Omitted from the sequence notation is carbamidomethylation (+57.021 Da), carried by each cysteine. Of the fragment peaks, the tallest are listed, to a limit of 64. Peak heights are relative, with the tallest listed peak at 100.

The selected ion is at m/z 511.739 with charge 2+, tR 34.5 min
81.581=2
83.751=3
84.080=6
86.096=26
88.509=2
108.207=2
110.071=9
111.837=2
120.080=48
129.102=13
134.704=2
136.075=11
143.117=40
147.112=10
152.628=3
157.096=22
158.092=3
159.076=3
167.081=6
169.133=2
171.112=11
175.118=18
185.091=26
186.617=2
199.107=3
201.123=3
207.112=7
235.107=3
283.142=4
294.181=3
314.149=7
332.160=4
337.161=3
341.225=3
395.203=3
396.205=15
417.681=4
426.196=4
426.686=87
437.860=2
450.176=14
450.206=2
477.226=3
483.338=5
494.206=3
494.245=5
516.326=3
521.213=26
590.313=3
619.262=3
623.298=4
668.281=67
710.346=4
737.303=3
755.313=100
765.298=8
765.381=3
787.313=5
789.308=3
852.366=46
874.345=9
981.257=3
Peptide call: GLPSFACN(deam)R (0.50); else GIPSFACN(deam)R (0.50)
Fragment ions under the best match: {"86.096": "imm(L/I)", "120.080": "imm(F)", "143.117": "a2", "157.096": "internal PS-CO", "158.092": "y1-NH3", "167.081": "internal PS-H2O", "171.112": "b2", "175.118": "y1", "185.091": "internal PS", "207.112": "internal SF-CO", "235.107": "internal SF", "314.149": "internal PSF-H2O", "332.160": "internal PSF", "417.681": "y7-H2O^2", "426.686": "y7^2", "450.176": "y3", "521.213": "y4", "668.281": "y5", "737.303": "y6-H2O", "755.313": "y6", "852.366": "y7"}

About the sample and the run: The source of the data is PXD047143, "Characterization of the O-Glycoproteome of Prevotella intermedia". The sample analysed here came from Prevotella intermedia ATCC 25611 = DSM 20706. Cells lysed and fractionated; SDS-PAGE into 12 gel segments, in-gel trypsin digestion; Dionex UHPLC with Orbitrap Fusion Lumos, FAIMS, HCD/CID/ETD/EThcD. Recorded for this sample: strain: ATCC 25611. The digestion used trypsin. MS instrument: Orbitrap Fusion Lumos.